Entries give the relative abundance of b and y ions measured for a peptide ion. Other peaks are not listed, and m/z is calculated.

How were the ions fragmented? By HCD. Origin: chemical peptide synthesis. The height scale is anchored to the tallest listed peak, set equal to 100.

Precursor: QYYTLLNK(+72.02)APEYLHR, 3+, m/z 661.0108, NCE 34
175.119, 18% <y1>
292.129, 4% <b2>
312.178, 6% <y2>
407.714, 13% <y6²⁺>
425.262, 5% <y3>
443.233, 1% <y7²⁺>
455.193, 3% <b3>
543.291, 1% <y8²⁺>
548.787, 1% <b8²⁺>
556.240, 1% <b4>
588.325, 17% <y4>
600.312, 2% <y9²⁺>
656.854, 2% <y10²⁺>
669.324, 3% <b5>
717.368, 7% <y5>
782.408, 2% <b6>
814.421, 100% <y6>
885.458, 26% <y7>
896.451, 5% <b7>
1085.574, 8% <y8>
1199.617, 9% <y9>
1312.701, 4% <y10>

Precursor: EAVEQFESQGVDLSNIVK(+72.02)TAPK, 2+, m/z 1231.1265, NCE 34
201.087, 59% <b2>
244.166, 100% <y2>
300.155, 33% <b3>
315.203, 28% <y3>
416.250, 37% <y4>
429.198, 29% <b4>
616.366, 91% <y5>
715.435, 44% <y6>
1029.594, 52% <y9>
1142.678, 30% <y10>
1257.705, 58% <y11>
1413.795, 43% <y13>

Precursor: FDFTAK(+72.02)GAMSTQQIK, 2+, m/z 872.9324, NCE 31
147.113, 19% <y1>
260.197, 14% <y2>
263.103, 40% <b2>
388.255, 13% <y3>
410.171, 18% <b3>
511.219, 12% <b4>
516.314, 12% <y4>
582.256, 9% <b5>
582.308, 7% <y10²⁺>
617.362, 12% <y5>
617.827, 3% <y11²⁺>
668.350, 2% <y12²⁺>
704.394, 24% <y6>
741.885, 3% <y13²⁺>
782.372, 7% <b6>
835.434, 28% <y7>
839.393, 3% <b7>
906.471, 19% <y8>
910.430, 4% <b8>
963.493, 100% <y9>
1041.471, 1% <b9>
1163.609, 54% <y10>
1229.551, 1% <b11>
1234.646, 22% <y11>
1335.694, 10% <y12>
1482.762, 1% <y13>
1597.789, 1% <y14>

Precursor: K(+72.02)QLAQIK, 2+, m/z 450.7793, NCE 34
147.113, 53% <y1>
260.197, 47% <y2>
329.182, 67% <b2>
388.255, 15% <y3>
442.266, 35% <b3>
459.293, 50% <y4>
513.303, 18% <b4>
572.377, 100% <y5>
641.362, 7% <b5>
700.435, 34% <y6>

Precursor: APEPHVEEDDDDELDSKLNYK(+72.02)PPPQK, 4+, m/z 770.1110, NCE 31
138.089, 2% <y2²⁺>
147.113, 29% <y1>
169.097, 16% <b2>
275.171, 4% <y2>
283.668, 12% <y5²⁺>
298.140, 16% <b3>
372.224, 15% <y3>
380.685, 2% <b7²⁺>
383.727, 1% <y6²⁺>
445.206, 4% <b8²⁺>
469.277, 38% <y4>
532.251, 9% <b5>
560.233, 9% <b10²⁺>
566.330, 100% <y5>
578.822, 1% <y9²⁺>
617.747, 15% <b11²⁺>
631.320, 9% <b6>
642.869, 8% <y10²⁺>
675.260, 16% <b12²⁺>
686.385, 10% <y11²⁺>
739.781, 1% <b13²⁺>
743.899, 34% <y12²⁺>
760.362, 4% <b7>
800.441, 24% <y13²⁺>
838.038, 4% <b21³⁺>
853.837, 6% <b15²⁺>
864.962, 2% <y14²⁺>
889.405, 3% <b8>
897.353, 1% <b16²⁺>
922.475, 2% <y15²⁺>
927.435, 6% <y23³⁺>
929.509, 5% <y7>
970.449, 6% <y24³⁺>
979.989, 6% <y16²⁺>
1017.942, 2% <b18²⁺>
1037.502, 3% <y17²⁺>
1043.552, 9% <y8>
1074.964, 7% <b19²⁺>
1119.459, 6% <b10>
1156.636, 12% <y9>
1234.486, 2% <b11>
1256.554, 2% <b21²⁺>
1273.593, 1% <y21²⁺>
1284.731, 2% <y10>
1349.513, 6% <b12>
1371.763, 1% <y11>
1478.555, 4% <b13>

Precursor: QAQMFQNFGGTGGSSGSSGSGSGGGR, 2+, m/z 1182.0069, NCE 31
175.119, 27% <y1>
200.103, 54% <b2>
232.140, 33% <y2>
289.162, 23% <y3>
328.162, 72% <b3>
346.183, 31% <y4>
433.215, 44% <y5>
459.202, 20% <b4>
490.237, 47% <y6>
577.269, 11% <y7>
606.270, 9% <b5>
634.290, 69% <y8>
721.322, 47% <y9>
734.329, 34% <b6>
808.354, 7% <y10>
848.372, 19% <b7>
865.376, 30% <y11>
879.375, 15% <y21²⁺>
952.408, 100% <y12>
995.440, 14% <b8>
1039.440, 27% <y13>
1052.462, 9% <b9>
1096.461, 57% <y14>
1153.483, 61% <y15>
1210.531, 11% <b11>
1254.531, 22% <y16>
1267.552, 19% <b12>
1311.552, 26% <y17>
1368.573, 99% <y18>
1515.642, 31% <y19>
1629.685, 42% <y20>
1757.743, 10% <y21>

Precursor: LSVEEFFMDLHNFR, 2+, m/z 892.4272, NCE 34
175.119, 21% <y1>
201.123, 43% <b2>
300.192, 5% <b3>
322.187, 16% <y2>
429.234, 11% <b4>
436.230, 37% <y3>
466.724, 4% <y7²⁺>
540.258, 9% <y8²⁺>
558.277, 5% <b5>
573.289, 47% <y4>
613.792, 4% <y9²⁺>
678.314, 3% <y10²⁺>
686.373, 100% <y5>
705.345, 2% <b6>
742.835, 3% <y11²⁺>
792.369, 3% <y12²⁺>
801.400, 51% <y6>
932.441, 78% <y7>
1079.509, 98% <y8>
1226.578, 81% <y9>
1355.620, 47% <y10>
1484.663, 35% <y11>
1583.731, 6% <y12>
1670.763, 3% <y13>

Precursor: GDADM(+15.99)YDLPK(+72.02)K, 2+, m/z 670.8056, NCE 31
147.113, 31% <y1>
173.056, 11% <b2>
244.093, 15% <b3>
347.229, 17% <y2>
359.120, 9% <b4>
444.282, 100% <y3>
491.749, 2% <y7²⁺>
506.155, 5% <b5>
557.366, 20% <y4>
669.218, 4% <b6>
672.393, 15% <y5>
784.245, 3% <b7>
835.456, 23% <y6>
897.329, 1% <b8>
982.491, 14% <y7>
1097.518, 8% <y8>
1168.555, 1% <y9>

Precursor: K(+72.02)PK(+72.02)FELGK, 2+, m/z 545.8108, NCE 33
147.113, 19% <y1>
204.134, 41% <y2>
298.176, 33% <b2>
317.218, 23% <y3>
387.705, 1% <b5²⁺>
397.226, 3% <y6²⁺>
445.753, 81% <y7²⁺>
446.261, 46% <y4>
498.292, 25% <b3>
593.329, 29% <y5>
645.361, 11% <b4>
774.403, 23% <b5>
793.445, 36% <y6>
887.487, 8% <b6>
890.498, 100% <y7>
944.509, 4% <b7>

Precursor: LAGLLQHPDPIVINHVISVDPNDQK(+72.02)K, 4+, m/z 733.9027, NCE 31
147.113, 5% <y1>
185.128, 17% <b2>
242.150, 5% <b3>
347.229, 3% <y2>
355.234, 1% <b4>
401.209, 3% <y6²⁺>
458.722, 1% <y7²⁺>
468.318, 1% <b5>
473.261, 1% <b9²⁺>
475.287, 2% <y3>
540.307, 1% <b15³⁺>
560.297, 1% <y14³⁺>
573.330, 1% <b16³⁺>
578.330, 1% <b11²⁺>
590.314, 1% <y4>
627.864, 1% <b12²⁺>
657.849, 1% <y11²⁺>
684.406, 1% <b13²⁺>
726.378, 1% <y12²⁺>
733.436, 100% <b7>
741.427, 1% <b14²⁺>
779.745, 1% <y20³⁺>
783.400, 1% <y13²⁺>
801.410, 12% <y6>
809.957, 1% <b15²⁺>
839.942, 1% <y14²⁺>
859.491, 1% <b16²⁺>
860.126, 1% <y22³⁺>
889.476, 1% <y15²⁺>
897.820, 1% <y23³⁺>
916.437, 3% <y7>
916.828, 3% <y24³⁺>
940.507, 1% <y25³⁺>
945.515, 1% <b9>
959.549, 1% <b18²⁺>
994.544, 2% <y17²⁺>
1009.083, 1% <b19²⁺>
1015.505, 1% <y8>
1042.568, 1% <b10>
1066.597, 1% <b20²⁺>
1100.584, 2% <y19²⁺>
1102.537, 4% <y9>
1155.652, 1% <b11>
1169.114, 1% <y20²⁺>
1215.622, 6% <y10>
1254.720, 1% <b12>
1289.685, 1% <y22²⁺>
1314.690, 1% <y11>
1565.792, 1% <y13>
1777.944, 1% <y15>